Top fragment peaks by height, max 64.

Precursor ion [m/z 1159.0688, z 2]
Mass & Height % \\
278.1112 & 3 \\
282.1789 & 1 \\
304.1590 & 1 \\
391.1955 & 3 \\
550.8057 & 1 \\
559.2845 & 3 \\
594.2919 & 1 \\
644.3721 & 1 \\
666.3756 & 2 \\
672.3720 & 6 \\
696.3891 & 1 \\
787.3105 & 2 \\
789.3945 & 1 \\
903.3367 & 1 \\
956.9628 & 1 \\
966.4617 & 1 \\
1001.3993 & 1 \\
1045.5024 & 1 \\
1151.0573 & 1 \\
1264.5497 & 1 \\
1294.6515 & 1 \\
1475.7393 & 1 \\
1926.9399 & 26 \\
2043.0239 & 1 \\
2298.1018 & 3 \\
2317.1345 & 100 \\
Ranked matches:
1. NYLPAIN[+0.9840]GIVFLVDC[+57.0215]ADHER 75%
Marked peaks: 278.11 b2; 282.18 internal LPA; 304.16 y2; 391.20 b3; 559.28 b5; 644.37 a6; 672.37 b6; 787.31 y6; 1001.40 y8; 1926.94 y17

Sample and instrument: Organism(s): Mus musculus. Sample details: material: sperm from caudal epididymis; time: 8 weeks old; multiplexed genotypes: Tmem232 knockout and wild type. The peptides result from digestion with trypsin. MS instrument: timsTOF Pro. Fragments with a clear isotope pattern were recalculated as singly charged ions.